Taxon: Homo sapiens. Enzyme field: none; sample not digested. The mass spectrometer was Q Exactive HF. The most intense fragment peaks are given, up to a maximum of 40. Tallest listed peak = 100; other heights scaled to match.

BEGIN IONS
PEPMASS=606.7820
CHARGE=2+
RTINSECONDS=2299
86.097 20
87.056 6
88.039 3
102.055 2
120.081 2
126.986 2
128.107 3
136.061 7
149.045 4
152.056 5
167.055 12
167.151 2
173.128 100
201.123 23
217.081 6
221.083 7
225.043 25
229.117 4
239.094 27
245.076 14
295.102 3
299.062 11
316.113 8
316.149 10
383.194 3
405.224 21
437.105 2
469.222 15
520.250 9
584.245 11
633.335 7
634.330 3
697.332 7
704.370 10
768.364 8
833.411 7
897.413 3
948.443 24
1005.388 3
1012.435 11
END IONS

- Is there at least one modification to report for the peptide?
  Yes, namely oxidation on M8.

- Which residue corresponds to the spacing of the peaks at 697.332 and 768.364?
  The gap equals 71.032 and corresponds to alanine (A), which has a residue mass of 71.037.

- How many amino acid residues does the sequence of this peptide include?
  Residue count: 10.

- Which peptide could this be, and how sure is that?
  SLDEAIDM(+15.99)RF
Reliability: 99%
Other possibilities: none found

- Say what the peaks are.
  y3 +M(+15.99)RF at 469.222, y4 +D at 584.245, y5 +I at 697.332, y6 +A at 768.364, y7 +E at 897.413, y8 +D at 1012.435, b2 +SL at 201.123, b3 +D at 316.149, y3-CH4SO at 405.224, y4-CH4SO at 520.250, y5-CH4SO at 633.335, y6-CH4SO at 704.370, y7-CH4SO at 833.411, y8-CH4SO at 948.443, a2 at 173.128, int. DE-CO at 217.081, int. LD at 229.117, int. DE at 245.076, int. DEA at 316.113, L/I immonium at 86.097, D immonium at 88.039, E immonium at 102.055, F immonium at 120.081

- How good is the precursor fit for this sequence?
  Theoretical m/z 606.7819; mass error +0.2 ppm.

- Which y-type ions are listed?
  y3, y4, y5, y6, y7 and y8.

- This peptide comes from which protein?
  E3 ubiquitin-protein ligase MSL2 (MSL2, Q9HCI7), residues 566 to 575.

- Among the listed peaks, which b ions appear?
  b2 and b3.